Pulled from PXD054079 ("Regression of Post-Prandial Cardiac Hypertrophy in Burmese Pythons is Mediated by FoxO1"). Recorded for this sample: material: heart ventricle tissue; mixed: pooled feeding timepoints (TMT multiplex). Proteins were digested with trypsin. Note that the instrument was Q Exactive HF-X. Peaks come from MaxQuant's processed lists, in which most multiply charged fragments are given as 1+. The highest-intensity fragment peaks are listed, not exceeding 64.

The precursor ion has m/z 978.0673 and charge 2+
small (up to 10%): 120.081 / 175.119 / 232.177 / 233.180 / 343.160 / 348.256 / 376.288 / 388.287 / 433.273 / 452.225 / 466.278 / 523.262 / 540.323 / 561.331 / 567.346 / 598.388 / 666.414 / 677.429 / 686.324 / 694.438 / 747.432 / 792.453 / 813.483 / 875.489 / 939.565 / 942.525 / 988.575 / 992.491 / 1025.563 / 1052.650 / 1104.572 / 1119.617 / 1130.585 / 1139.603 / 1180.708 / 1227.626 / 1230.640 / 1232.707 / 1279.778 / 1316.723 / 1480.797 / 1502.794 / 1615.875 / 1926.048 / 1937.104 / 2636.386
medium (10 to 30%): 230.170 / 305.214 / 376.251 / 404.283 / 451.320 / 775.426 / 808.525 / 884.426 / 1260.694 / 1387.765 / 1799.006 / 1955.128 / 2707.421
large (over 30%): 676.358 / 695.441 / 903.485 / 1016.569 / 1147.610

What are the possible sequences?
[TMTpro]-AGQDVQIMIPFK[TMTpro] 0.99

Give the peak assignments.
y_1+ 451.320
y_2+ 598.388
y_3+ 695.441
y_4+ 808.525
y_5+ 939.565
y_6+ 1052.650
y_7+ 1180.708
y_8+ 1279.778
b_1+ 376.251
b_2+ 433.273
b_3+ 561.331
b_4+ 676.358
b_5+ 775.426
b_6+ 903.485
b_7+ 1016.569
b_8+ 1147.610
b_9+ 1260.694
y_3-H2O+ 677.429
b_8-NH3+ 1130.585
a_1+ 348.256
a_5+ 747.432
a_6+ 875.489
a_7+ 988.575
a_8+ 1119.617
a_9+ 1232.707
prec+ 1955.128
internal-QDV 343.160
Imm-F 120.081
tag ion 305.214

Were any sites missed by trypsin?
It has none.

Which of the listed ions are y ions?
y1, y2, y3, y4, y5, y6, y7 and y8.

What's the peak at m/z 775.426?
The peak at m/z 775.426 is b_5+: the first 5 residues (AGQDV), charge 1+.

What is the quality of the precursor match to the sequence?
The calculated m/z is 978.0676, so the error is -0.3 ppm.